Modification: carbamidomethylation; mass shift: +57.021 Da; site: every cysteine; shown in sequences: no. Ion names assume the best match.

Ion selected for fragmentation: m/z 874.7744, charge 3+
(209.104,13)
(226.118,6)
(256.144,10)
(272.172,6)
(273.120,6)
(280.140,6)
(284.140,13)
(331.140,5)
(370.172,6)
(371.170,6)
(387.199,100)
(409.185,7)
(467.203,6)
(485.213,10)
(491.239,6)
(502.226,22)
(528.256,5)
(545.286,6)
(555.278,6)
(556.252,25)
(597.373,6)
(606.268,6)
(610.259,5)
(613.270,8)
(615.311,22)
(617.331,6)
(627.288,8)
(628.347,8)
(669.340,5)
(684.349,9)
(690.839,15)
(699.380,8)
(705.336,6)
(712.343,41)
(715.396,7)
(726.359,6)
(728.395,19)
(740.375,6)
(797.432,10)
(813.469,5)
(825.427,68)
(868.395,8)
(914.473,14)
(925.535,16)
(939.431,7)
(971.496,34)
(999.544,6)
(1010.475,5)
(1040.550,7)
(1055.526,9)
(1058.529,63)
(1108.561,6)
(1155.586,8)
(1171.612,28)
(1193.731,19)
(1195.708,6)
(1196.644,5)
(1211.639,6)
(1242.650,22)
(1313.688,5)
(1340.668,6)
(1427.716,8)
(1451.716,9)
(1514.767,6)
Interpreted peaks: 387.199 [y3 +PDR], 502.226 [y4 +D], 615.311 [y5 +L], 728.395 [y6 +I], 914.473 [y7 +W], 971.496 [y8 +G], 1058.529 [y9 +S], 1171.612 [y10 +I], 1242.650 [y11 +A], 1313.688 [y12 +A], 1514.767 [y14 +SN], 209.104 [b2 +AH], 280.140 [b3 +A], 409.185 [b4 +E], 556.252 [b5 +F], 613.270 [b6 +G], 712.343 [b7 +V], 825.427 [b8 +L], 1108.561 [b10 +PW], 690.839 [b13^2 +SNA], 1451.716 [b14 +A], 726.359 [b14^2], 273.120 [y2-NH3], 370.172 [y3-NH3], 528.256 [a5], 684.349 [a7], 797.432 [a8], 256.144 [internal PW-CO], 284.140 [internal PW], 331.140 [internal SGW], 371.170 [internal PWS], 485.213 [internal HAEF], 627.288 [internal PWSNAA]
Interpretation: AHAEFGVLPWSNAAISGWILDPDR
Probability correct: 0.99
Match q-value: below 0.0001; From protein: Valine--tRNA ligase (valS, Q0RP11); Protein positions: 570-593; Taxon: Frankia alni

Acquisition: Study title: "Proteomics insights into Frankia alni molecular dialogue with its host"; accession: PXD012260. Origin (species): Frankia alni ACN14a. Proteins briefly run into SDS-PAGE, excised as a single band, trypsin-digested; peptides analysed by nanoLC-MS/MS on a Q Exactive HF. Sample conditions: strain: ACN14a. For digestion, trypsin was used.